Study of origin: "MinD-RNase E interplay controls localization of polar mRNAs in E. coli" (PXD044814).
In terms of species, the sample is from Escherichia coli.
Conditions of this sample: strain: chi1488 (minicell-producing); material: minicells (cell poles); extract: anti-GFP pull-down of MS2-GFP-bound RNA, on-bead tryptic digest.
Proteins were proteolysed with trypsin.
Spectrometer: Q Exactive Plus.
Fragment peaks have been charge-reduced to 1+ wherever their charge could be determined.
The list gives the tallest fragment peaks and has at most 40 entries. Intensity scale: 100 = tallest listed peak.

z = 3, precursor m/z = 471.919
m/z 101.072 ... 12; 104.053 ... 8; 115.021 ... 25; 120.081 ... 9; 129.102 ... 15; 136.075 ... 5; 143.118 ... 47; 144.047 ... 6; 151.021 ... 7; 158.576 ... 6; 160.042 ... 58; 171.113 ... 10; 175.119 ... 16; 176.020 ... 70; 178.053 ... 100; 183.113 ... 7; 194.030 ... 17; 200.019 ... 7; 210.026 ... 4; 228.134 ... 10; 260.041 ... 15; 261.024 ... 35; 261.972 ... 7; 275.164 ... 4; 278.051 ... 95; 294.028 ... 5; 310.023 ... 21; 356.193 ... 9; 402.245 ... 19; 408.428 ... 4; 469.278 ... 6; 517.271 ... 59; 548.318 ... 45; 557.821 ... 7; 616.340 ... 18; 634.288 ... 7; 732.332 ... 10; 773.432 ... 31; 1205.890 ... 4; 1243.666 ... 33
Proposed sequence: LNQLSNQVDNLR
Assignment confidence: 0.99
Mods: none
Molecular formula: C58H100N20O21
Matched intensity: 17%
Backbone bonds with an ion: 7 of 11
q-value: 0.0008
Protein: Protein HemX (hemX, P09127)
Stretches of unproven order: L1-N2, S5-Q7, N10-L11
Marked peaks:
m/z 517.271: y4
m/z 402.245: y3
m/z 616.340: y5
m/z 175.119: y1
m/z 101.072: Imm-Q
m/z 228.134: b2
m/z 356.193: b3
m/z 469.278: b4